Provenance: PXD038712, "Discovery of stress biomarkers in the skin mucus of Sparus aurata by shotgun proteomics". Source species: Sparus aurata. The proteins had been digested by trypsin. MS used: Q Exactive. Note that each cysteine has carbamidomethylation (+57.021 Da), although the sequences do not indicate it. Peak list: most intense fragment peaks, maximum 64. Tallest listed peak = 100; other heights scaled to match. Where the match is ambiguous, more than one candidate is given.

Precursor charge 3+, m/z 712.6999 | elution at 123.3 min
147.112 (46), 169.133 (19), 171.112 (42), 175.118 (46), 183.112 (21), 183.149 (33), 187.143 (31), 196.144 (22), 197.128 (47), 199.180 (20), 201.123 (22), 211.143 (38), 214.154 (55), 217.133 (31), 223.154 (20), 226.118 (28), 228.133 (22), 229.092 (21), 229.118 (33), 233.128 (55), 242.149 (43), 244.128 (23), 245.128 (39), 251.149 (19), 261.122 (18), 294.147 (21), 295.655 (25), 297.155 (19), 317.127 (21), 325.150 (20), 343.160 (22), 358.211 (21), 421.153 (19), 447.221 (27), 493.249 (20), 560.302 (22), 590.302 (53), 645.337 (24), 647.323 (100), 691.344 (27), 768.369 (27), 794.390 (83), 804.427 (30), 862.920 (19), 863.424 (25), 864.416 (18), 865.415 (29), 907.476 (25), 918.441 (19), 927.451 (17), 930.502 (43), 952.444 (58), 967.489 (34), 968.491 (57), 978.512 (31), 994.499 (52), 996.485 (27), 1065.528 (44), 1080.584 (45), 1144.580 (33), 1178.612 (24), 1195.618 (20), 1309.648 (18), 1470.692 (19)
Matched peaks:
m/z 147.112: y1
m/z 294.147: y2
m/z 994.499: y8
m/z 242.149: b2
m/z 930.502: y8-64
m/z 768.369: b7-18
m/z 996.485: b9-18
m/z 214.154: a2
Suggested sequence: QLLDCGVLDKPTFNQLM[Oxidation]K, low
Measured neutral mass: 2135.078 Da